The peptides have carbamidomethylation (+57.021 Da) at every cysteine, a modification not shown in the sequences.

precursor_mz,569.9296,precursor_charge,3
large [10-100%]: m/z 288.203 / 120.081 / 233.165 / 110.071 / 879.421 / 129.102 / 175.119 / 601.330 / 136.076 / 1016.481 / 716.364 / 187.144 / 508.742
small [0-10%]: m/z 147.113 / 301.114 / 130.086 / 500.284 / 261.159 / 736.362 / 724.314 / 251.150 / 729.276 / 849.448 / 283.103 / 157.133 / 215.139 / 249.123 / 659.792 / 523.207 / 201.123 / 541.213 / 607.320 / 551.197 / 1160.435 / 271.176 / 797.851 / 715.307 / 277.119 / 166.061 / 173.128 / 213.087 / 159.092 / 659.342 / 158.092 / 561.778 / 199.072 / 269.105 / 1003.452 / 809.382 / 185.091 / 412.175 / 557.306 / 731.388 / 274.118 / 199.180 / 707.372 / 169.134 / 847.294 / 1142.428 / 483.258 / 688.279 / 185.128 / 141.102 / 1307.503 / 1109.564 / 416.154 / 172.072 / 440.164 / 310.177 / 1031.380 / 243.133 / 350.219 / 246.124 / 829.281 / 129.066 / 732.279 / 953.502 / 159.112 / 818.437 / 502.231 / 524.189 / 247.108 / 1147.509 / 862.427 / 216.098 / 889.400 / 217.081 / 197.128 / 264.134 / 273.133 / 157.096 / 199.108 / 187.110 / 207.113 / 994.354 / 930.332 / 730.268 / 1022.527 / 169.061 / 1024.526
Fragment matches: y1 = 175.119, y2 = 288.203, y4 = 500.284, y5 = 601.330, y6 = 716.364, y7 = 879.421, y8 = 1016.481, y8^2 = 508.742, y9 = 1147.509, y11^2 = 659.792, y12^2 = 724.314, y13^2 = 797.851, b2 = 261.159, y1-NH3 = 158.092, y2-NH3 = 271.176, y4-NH3 = 483.258, y12-H2O^2 = 715.307, a2 = 233.165, int. GN = 172.072, int. PD-CO = 185.091, int. DT-H2O = 199.072, int. TP = 199.108, int. PD = 213.087, int. DT = 217.081, int. FE-CO = 249.123, int. MH = 269.105, int. FE = 277.119, int. EGN-H2O = 283.103, int. EGN = 301.114, int. HYD = 416.154, Imm-H = 110.071, Imm-F = 120.081, Imm-Y = 136.076
Interpretation: LFEGNMHYDTPDIR, probability 0.99
PTMs: none
Formula: C75H110N20O24S
Monoisotopic mass: 1706.7723 Da
Mass error: -3.1 ppm
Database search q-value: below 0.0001
From protein: Neuropilin-2 (Nrp2, O35375)
Residues: 548-561
Measured neutral mass: 1706.767 Da

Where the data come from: The sample was sourced from Mus musculus. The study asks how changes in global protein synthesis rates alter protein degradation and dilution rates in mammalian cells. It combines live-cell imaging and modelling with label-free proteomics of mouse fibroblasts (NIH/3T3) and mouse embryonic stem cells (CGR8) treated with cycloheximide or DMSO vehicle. Proteolysis: trypsin. How were the spectra acquired? On Orbitrap Exploris 480, using HCD.